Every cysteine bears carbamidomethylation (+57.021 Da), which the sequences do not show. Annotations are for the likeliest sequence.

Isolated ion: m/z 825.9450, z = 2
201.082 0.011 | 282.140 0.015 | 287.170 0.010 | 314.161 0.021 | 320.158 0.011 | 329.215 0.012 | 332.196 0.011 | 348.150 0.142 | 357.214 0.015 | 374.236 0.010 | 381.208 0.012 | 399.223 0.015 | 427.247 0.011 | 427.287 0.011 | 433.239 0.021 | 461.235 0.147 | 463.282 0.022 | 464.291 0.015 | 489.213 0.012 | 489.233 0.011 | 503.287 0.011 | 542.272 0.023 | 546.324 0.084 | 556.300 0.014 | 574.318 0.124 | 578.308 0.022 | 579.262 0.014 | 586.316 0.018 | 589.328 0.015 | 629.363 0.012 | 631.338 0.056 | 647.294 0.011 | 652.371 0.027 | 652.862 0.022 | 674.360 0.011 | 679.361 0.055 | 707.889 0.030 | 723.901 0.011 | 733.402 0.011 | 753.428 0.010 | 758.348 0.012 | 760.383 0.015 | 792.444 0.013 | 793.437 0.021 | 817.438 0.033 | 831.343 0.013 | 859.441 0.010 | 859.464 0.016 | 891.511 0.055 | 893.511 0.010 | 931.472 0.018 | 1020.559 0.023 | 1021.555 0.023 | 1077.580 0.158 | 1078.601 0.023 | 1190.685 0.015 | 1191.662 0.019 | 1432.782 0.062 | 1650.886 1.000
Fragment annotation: nothing assigned
Candidate: unknown

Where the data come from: The digesting enzyme was trypsin.